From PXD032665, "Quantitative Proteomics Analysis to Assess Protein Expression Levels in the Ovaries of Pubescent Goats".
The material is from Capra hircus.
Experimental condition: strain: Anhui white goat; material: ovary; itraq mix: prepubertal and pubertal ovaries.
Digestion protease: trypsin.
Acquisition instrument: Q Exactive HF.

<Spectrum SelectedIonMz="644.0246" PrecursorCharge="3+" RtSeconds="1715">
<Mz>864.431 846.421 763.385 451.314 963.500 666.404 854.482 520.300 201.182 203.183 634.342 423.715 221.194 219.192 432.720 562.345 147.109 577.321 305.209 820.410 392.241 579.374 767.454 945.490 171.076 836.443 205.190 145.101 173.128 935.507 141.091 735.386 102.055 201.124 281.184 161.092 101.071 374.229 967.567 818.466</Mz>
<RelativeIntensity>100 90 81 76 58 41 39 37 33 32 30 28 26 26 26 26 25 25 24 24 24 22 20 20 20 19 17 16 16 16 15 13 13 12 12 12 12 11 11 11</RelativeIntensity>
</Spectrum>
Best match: [iTRAQ8plex]-SQGGETVLSTSQK[iTRAQ8plex]
Conf.: 99%
Elemental formula: C67[13C]14H140N22[15N]2O29; Theoretical neutral mass: 1929.0628 Da; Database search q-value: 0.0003; Measured neutral mass: 1929.052 Da; Order not shown by the fragments: none
Fragment annotation:
| m/z | ion |
|---|---|
| 864.431 | b6 |
| 846.421 | b6-H2O |
| 763.385 | b5 |
| 451.314 | y1 |
| 963.500 | b7 |
| 666.404 | y3 |
| 854.482 | y5 |
| 520.300 | b2 |
| 634.342 | b4 |
| 562.345 | y2-NH3 |
| 577.321 | b3 |
| 305.209 | tag ion |
| 392.241 | b1 |
| 579.374 | y2 |
| 767.454 | y4 |
| 945.490 | b7-H2O |
| 173.128 | internal-TV-CO |
| 935.507 | a7 |
| 735.386 | a5 |
| 102.055 | immonium E |
| 201.124 | internal-TV |
| 101.071 | immonium Q |
| 967.567 | y6 |